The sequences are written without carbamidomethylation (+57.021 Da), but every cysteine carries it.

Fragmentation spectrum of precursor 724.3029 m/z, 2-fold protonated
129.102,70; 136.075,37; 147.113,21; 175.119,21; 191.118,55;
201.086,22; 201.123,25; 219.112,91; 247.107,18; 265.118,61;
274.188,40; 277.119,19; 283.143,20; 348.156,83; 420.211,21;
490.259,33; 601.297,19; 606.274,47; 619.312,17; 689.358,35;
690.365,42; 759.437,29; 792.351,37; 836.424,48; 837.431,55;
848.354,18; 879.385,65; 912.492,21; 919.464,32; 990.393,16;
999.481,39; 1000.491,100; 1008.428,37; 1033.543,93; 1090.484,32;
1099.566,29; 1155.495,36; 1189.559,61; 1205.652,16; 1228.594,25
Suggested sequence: EYFESWGESGEK
Confidence in the match: firm, 99%
Theoretical neutral mass: 1446.5939 Da | Precursor error: -1.9 ppm | Share of listed intensity explained: 27% | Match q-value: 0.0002 | Protein: Lanosterol 14-alpha demethylase (CYP51A1, Q16850) | Organism: Homo sapiens | Precursor neutral mass: 1446.591 Da
Peaks accounted for: 129.102 = y1-H2O+, 879.385 = y8+, 265.118 = a2+, 606.274 = y6+, 136.075 = imm Y, 1008.428 = y9+, 792.351 = y7+, 1155.495 = y10+, 420.211 = y4+, 147.113 = y1+

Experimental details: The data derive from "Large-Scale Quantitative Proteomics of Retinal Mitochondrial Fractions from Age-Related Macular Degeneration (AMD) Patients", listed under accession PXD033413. Sample: Homo sapiens. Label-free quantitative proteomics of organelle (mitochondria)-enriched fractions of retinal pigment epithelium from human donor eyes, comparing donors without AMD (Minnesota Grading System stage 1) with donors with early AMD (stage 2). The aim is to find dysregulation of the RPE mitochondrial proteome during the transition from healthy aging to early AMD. Conditions of this sample: material: retinal pigment epithelium, organelle-enriched fraction; clinical group: early AMD (Minnesota Grading System stage 2). The digest was prepared with trypsin. Mass spectrometer: Orbitrap Fusion Lumos.